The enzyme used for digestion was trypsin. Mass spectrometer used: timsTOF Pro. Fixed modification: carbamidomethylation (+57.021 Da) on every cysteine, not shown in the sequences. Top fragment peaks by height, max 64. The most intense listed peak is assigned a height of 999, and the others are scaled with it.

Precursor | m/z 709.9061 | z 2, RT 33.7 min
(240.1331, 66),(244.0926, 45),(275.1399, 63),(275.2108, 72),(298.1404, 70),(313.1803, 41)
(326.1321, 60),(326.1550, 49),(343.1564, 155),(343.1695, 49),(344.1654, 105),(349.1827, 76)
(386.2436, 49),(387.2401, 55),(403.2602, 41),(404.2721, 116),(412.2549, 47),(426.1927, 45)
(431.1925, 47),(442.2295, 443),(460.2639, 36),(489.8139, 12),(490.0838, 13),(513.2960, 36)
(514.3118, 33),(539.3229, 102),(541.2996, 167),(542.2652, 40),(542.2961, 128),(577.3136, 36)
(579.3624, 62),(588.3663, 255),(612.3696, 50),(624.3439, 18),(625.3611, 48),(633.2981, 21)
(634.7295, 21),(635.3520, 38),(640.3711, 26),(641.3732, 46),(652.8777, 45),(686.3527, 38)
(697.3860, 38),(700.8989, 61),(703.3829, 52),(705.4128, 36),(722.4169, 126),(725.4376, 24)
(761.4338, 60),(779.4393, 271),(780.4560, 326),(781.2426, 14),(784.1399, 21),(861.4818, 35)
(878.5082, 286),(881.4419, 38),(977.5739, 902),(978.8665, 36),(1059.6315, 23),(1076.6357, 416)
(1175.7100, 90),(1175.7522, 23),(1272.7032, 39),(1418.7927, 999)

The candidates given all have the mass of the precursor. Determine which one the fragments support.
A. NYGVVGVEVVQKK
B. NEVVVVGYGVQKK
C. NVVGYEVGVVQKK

NEVVVVGYGVQKK (B). Match counts for b and y ions: 4 for A, 17 for B and 4 for C.

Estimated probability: 0.99
Peak labels:
- y2, 275.21
- y3, 403.26
- y6, 722.42
- y7, 779.44
- y8, 878.51
- y9, 977.57
- y10, 1076.64
- y11, 1175.71
- y11^2, 588.37
- y12^2, 652.88
- b2, 244.09
- b3, 343.16
- b4, 442.23
- b5, 541.30
- b6, 640.37
- b7, 697.39
- b12, 1272.70
- y3-17, 386.24
- y8-17, 861.48
- y10-17, 1059.63
- b3-17, 326.13
- a6, 612.37
- parent-18^2, 700.90
- parent, 1418.79